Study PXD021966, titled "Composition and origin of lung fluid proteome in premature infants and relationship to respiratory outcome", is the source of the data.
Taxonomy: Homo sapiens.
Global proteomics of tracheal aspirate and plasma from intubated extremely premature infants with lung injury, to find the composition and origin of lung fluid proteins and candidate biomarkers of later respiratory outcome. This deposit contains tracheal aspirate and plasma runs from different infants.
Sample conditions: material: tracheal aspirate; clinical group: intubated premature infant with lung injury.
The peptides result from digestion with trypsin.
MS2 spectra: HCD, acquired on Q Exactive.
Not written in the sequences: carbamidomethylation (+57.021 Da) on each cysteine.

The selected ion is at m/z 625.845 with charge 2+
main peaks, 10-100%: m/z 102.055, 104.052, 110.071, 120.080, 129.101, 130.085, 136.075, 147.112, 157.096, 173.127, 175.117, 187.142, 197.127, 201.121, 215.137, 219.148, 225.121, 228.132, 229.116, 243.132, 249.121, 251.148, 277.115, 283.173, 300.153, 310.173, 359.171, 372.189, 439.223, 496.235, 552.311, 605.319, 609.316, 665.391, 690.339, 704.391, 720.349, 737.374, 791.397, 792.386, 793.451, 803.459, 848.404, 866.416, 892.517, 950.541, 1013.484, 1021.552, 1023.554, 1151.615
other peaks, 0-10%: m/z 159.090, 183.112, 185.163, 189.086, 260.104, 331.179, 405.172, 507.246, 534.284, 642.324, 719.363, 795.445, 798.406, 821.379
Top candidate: VGAMVQIITYR
Confidence in the match: 99%
Monoisotopic mass: 1249.6853 Da | Explained intensity: 24% | Cleavages seen: 9 of 10 | Source protein: Myeloperoxidase (MPO, P05164) | Residues: 450-460 | Species: Homo sapiens | Measured neutral mass: 1249.675 Da | Cleavage: one end was not made by the enzyme
Peak annotations:
104.052,Imm-M
129.101,a2
136.075,Imm-Y
157.096,b2
175.117,y1
228.132,b3
260.104,int GAM
331.179,a4
359.171,b4
439.223,y3
552.311,y4
665.391,y5
793.451,y6
892.517,y7
1023.554,y8
1151.615,y10